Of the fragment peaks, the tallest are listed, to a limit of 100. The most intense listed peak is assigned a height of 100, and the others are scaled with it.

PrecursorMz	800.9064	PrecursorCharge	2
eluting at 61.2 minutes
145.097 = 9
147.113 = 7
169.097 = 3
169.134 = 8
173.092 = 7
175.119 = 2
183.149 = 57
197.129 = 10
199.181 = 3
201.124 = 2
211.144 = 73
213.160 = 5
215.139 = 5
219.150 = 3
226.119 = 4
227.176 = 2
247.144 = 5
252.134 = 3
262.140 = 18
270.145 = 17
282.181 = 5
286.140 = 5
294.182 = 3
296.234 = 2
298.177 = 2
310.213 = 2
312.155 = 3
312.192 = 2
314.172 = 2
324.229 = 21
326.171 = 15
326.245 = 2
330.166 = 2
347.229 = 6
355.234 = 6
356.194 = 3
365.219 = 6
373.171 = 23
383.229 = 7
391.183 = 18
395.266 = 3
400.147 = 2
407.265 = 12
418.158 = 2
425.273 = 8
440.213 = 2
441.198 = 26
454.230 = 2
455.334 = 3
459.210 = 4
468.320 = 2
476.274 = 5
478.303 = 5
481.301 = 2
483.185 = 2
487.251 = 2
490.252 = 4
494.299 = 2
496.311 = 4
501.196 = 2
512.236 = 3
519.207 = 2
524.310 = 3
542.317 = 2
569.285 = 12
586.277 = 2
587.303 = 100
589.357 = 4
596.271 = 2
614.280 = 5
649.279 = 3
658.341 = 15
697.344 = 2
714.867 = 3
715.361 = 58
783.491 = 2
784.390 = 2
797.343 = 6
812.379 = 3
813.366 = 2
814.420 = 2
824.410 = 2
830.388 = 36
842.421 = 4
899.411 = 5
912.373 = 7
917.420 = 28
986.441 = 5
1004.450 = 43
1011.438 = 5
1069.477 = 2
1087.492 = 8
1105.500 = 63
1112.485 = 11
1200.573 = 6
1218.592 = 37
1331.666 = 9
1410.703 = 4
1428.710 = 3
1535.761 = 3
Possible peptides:
1. TAPLLTSSN(+0.98)GAPVEDK [99%]
Elemental formula: C68H113N17O27
Calculated mass: 1599.7992 Da
Precursor mass error: -0.6 ppm
Intensity explained: 83%
Cleavages seen: 14 of 15
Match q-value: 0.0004
Fragment annotation:
145.097 a2
147.113 y1
169.097 AP internal
169.134 PV-CO internal
173.092 b2
183.149 PL-CO internal
197.129 PV internal
199.181 LL-CO internal
211.144 PL internal
215.139 LT internal
226.119 GAP internal
227.176 LL internal
252.134 b3-H2O
262.140 y2
270.145 b3
282.181 APL internal
324.229 PLL internal
326.171 PVE internal
355.234 a4
365.219 b4-H2O
373.171 y3-H2O
383.229 b4
391.183 y3
395.266 APLL internal
425.273 PLLT internal
441.198 PVED internal
459.210 y9++
468.320 a5
478.303 b5-H2O
490.252 y4
496.311 b5
569.285 y5-H2O
587.303 y5
658.341 y6
697.344 y7-H2O
714.867 y14++
715.361 y7
812.379 y8-H2O
813.366 y8-NH3
830.388 y8
899.411 y9-H2O
917.420 y9
986.441 y10-H2O
1004.450 y10
1087.492 y11-H2O
1105.500 y11
1200.573 y12-H2O
1218.592 y12
1331.666 y13
1410.703 y14-H2O
1428.710 y14

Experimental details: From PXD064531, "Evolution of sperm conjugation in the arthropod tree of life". Experimental condition: organism: Cuerna striata; material: spermatostyles (pooled from several males); extract: SDS-PAGE gel slice, in-gel tryptic digest; fraction: gel slice 3. Proteolysis: trypsin. Instrument for these spectra: Orbitrap Fusion Lumos.